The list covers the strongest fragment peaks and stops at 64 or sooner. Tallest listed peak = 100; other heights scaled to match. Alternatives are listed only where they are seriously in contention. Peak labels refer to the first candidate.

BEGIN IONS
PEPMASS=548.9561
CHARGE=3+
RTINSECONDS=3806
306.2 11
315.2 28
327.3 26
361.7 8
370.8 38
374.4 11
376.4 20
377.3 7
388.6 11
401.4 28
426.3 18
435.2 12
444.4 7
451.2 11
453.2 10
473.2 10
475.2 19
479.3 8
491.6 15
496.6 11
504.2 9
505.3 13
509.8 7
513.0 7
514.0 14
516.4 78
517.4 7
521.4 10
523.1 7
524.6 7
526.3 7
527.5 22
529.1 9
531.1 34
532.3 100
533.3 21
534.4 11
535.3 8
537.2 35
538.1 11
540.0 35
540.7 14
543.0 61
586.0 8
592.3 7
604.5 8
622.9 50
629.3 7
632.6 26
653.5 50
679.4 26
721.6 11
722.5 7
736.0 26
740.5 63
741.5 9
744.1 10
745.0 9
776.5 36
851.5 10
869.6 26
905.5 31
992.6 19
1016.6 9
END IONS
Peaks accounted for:
y3: 401.4
y4: 516.4
y5: 653.5
y5²⁺: 327.3
y6: 740.5
y6²⁺: 370.8
y7: 869.6
y7²⁺: 435.2
y8: 1016.6
y10²⁺: 586.0
b4: 532.3
b6: 776.5
b7: 905.5
b7²⁺: 453.2
b8: 992.6
b10²⁺: 622.9
b11²⁺: 679.4
b12²⁺: 736.0
y7-H2O: 851.5
b7-H2O²⁺: 444.4
prec-H2O³⁺: 543.0
y4+i: 517.4
b4+i: 533.3
y6+i: 741.5
Candidate: (tmt)-SASGPFESHDLLR
ID confidence: very strong
Modified residues: a TMT 6/10/11-plex tag on the N-terminus
Formula: C69[13C]4H114N19[15N]O23
Theoretical neutral mass: 1643.8470 Da
Mass error: -0.3 ppm
Intensity explained: 59%
Backbone bonds with an ion: 10 of 12
From protein: Proteasome maturation protein (POMP, Q9Y244)
Observed mass: 1643.846 Da
Peptide ends: one end was not made by the enzyme

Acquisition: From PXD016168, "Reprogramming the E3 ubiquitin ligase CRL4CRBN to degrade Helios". The sample derives from Homo sapiens. Proteolytic enzyme: trypsin. The measurements used Orbitrap Fusion Lumos as the mass spectrometer and CID for fragmentation. Fragment m/z values are accurate only to about 0.5.